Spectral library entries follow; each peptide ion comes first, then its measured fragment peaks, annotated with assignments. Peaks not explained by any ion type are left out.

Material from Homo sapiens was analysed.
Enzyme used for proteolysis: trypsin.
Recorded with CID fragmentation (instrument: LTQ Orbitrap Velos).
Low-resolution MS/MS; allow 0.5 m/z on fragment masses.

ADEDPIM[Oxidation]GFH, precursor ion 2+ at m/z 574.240
187.08   121 (b2)
316.25   83 (b3)
359.34   152 (y6^2+)
360.20   220 (y3)
361.23   33 (y3 M+1)
413.22   136 (b4-H2O)
431.20   334 (b4)
432.23   80 (b4 M+1)
472.47   241 (y8-H2O^2+)
481.51   350 (y8^2+)
507.26   188 (y4)
508.17   68 (y4 M+1)
528.36   34 (b5)
539.02   111 (y9^2+)
565.47   297 (prec-H2O^2+)
641.35   117 (b6)
642.35   40 (b6 M+1)
717.41   999 (y6)
718.40   374 (y6 M+1)
788.47   102 (b7)
832.42   341 (y7)
833.48   102 (y7 M+1)
961.57   113 (y8)
992.50   29 (b9)
Estimated probability: 99%

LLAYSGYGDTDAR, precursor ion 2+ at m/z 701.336
227.23   281 (b2)
433.27   267 (a4)
462.34   235 (y4)
548.26   116 (b5)
577.18   196 (y5)
588.41   418 (y11^2+)
605.25   136 (b6)
634.33   754 (y6)
635.31   129 (y6 M+1)
644.95   111 (y12^2+)
692.33   816 (prec-H2O^2+)
750.48   159 (b7-H2O)
768.53   191 (b7)
797.39   384 (y7)
798.57   132 (y7 M+1)
825.56   104 (b8)
854.45   844 (y8)
855.58   200 (y8 M+1)
941.46   999 (y9)
942.56   339 (y9 M+1)
1104.53   354 (y10)
1105.72   184 (y10 M+1)
1156.63   151 (b11)
1175.52   556 (y11)
Estimated probability: 99%